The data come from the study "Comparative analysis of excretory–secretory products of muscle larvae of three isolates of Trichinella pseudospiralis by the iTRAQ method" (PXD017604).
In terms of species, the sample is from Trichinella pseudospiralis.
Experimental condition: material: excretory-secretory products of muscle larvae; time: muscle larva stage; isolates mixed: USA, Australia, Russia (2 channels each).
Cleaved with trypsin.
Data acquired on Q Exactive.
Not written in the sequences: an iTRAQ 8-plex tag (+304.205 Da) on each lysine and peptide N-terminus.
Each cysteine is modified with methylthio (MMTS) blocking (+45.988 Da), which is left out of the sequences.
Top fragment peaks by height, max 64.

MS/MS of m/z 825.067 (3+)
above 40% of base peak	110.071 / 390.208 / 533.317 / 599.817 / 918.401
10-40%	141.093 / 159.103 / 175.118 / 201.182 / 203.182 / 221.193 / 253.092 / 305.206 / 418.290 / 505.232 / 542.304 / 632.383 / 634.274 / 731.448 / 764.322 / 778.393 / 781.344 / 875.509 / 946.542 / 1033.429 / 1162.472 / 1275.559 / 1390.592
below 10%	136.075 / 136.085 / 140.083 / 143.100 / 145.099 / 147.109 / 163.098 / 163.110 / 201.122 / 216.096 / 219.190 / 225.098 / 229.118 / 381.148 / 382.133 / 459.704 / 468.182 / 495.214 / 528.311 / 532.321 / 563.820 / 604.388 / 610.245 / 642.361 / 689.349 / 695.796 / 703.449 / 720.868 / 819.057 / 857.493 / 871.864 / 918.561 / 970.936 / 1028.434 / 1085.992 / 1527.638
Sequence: IDVVSGAHDIEN[+0.9840]HFEDSQR, probability 99%
Modified residues: deamidation on N12
Bonds covered: 17 of 18
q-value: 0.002
Observed mass: 2472.179 Da
Residues whose order the peaks leave open: S5-G6
Matched peaks: y1 at 175.118 | y3 at 390.208 | y4 at 505.232 | y5 at 634.274 | y6 at 781.344 | y7 at 918.401 | y7++ at 459.704 | y8 at 1033.429 | y9 at 1162.472 | y10 at 1275.559 | y11 at 1390.592 | y11++ at 695.796 | y12 at 1527.638 | y12++ at 764.322 | y15++ at 871.864 | y17++ at 970.936 | y18++ at 1028.434 | b1 at 418.290 | b2 at 533.317 | b3 at 632.383 | b4 at 731.448 | b6 at 875.509 | b7 at 946.542 | b8++ at 542.304 | b9++ at 599.817 | b12++ at 778.393 | b17++ at 1085.992 | b6-H2O at 857.493 | a3 at 604.388 | p-H2O+++ at 819.057 | int. DI-CO at 201.122 | int. SQ at 216.096 | int. HD-CO at 225.098 | int. DI at 229.118 | int. HD at 253.092 | int. GAHD at 381.148 | int. EN[+0.9840]H at 382.133 | int. HDIE at 495.214 | H immonium at 110.071